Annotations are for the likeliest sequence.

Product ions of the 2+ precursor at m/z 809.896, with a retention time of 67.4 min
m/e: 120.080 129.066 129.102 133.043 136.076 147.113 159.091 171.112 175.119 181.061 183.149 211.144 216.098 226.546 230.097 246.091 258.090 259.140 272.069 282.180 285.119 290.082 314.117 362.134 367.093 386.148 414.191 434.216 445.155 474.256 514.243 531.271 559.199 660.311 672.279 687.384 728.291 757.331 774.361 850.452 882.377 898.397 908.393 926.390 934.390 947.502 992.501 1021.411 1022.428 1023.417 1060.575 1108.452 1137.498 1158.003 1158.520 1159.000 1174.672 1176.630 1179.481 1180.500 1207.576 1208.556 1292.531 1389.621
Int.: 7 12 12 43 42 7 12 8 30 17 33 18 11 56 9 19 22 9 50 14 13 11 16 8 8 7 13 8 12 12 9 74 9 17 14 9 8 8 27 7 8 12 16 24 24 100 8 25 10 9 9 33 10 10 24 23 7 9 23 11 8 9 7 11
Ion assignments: imm Y (136.076) | y1 (175.119) | b3 (314.117) | b4 (445.155) | y10++ (474.256) | b5 (559.199) | b6 (672.279) | y8 (687.384) | y9 (850.452) | y10 (947.502) | y11 (1060.575)
Suggested sequence: C[+39.9949]AVMNLPYGGGKGGVR
Estimated probability: 40%
Measured neutral mass: 1617.777 Da

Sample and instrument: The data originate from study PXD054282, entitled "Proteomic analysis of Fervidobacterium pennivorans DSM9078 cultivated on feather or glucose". The origin of the sample is Fervidobacterium pennivorans DSM 9078. Conditions of this sample: strain: DSM 9078; genome: CP003260. The proteins underwent trypsin digestion. Instrument = Orbitrap Exploris 480.